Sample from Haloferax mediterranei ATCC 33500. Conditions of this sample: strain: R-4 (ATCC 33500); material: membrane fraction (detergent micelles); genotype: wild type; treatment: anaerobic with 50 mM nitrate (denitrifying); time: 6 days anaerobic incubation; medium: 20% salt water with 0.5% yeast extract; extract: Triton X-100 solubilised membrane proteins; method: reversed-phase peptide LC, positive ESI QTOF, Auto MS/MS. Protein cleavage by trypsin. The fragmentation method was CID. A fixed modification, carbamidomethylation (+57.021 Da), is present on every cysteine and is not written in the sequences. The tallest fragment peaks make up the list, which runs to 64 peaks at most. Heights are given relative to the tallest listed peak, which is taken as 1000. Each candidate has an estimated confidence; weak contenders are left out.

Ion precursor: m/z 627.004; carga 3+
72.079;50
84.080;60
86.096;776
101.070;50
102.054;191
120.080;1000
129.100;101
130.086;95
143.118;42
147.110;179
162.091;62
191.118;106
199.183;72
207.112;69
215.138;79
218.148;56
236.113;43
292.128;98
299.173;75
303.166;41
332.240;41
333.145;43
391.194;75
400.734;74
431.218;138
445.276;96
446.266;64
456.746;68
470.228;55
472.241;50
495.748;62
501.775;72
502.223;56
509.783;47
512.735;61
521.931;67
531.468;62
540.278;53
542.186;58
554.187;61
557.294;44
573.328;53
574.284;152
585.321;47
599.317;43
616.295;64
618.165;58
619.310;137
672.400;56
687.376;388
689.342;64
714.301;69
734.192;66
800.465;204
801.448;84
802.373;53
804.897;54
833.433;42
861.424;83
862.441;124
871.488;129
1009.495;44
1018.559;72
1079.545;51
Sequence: FSGVDLIEFALNQNLAK [99%]
Modified residues: none; Elemental formula: C86H135N21O26; Share of listed intensity explained: 62%; Cleavages seen: 11 of 16; Protein match: A-type ATP synthase subunit C (atpC, I3R1C9); Organism: Haloferax mediterranei; Precursor neutral mass: 1877.990 Da; Order not fixed by the main ion series: F1-G3, D5-L6, I7-E8, N14-L15
What each peak is:
120.080 → immonium F
86.096 → immonium L/I
687.376 → y6
800.465 → y7
102.054 → immonium E
147.110 → y1
619.310 → b6
871.488 → y8
129.100 → y1-H2O
292.128 → b3
445.276 → y4
130.086 → y1-NH3
861.424 → b8
391.194 → b4
400.734 → y7++
1018.559 → y9
207.112 → a2
84.080 → immonium K-NH3
218.148 → y2
573.328 → y5
1079.545 → b10
72.079 → immonium V
101.070 → immonium Q
509.783 → y9++
833.433 → a8